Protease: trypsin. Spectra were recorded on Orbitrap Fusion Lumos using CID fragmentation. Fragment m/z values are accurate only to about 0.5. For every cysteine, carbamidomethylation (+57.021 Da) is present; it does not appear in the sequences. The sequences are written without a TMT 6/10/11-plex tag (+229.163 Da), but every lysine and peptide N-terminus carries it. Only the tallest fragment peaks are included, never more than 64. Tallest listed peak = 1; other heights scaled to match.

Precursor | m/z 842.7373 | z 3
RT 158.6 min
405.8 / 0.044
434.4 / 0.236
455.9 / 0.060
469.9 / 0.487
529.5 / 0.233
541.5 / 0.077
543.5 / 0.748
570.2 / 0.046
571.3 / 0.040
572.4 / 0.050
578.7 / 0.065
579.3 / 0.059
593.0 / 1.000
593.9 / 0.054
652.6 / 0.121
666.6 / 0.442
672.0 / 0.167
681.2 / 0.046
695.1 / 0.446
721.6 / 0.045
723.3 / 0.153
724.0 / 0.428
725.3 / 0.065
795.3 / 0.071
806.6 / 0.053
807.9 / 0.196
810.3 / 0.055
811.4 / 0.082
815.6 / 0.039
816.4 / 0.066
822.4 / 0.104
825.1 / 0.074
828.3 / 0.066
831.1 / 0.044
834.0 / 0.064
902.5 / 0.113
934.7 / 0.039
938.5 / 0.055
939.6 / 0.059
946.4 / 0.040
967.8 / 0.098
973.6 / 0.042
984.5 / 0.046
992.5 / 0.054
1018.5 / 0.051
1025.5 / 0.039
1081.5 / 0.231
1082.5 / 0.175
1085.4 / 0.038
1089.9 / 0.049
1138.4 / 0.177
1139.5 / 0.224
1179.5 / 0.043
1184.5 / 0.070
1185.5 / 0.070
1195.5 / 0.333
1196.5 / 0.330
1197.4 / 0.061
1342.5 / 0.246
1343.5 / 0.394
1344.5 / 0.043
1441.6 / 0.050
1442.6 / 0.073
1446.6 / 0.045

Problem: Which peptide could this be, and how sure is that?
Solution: ADHGAEGAFVFGGPFLMDESSR
ID confidence: very strong

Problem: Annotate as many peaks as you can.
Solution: b6^2+ = 405.8, b7^2+ = 434.4, b8^2+ = 469.9, b9^2+ = 543.5, y5 = 593.0, y5 isotope = 593.9, b11^2+ = 666.6, y12^2+ = 672.0, b5 = 681.2, b12^2+ = 695.1, b13^2+ = 723.3, b6 = 810.3, b8 = 938.5, b17^2+ = 967.8, y9 = 1081.5, y9 isotope = 1082.5, b9 = 1085.4, y10 = 1138.4, b10 = 1184.5, y11 = 1195.5, y12 = 1342.5, y13 = 1441.6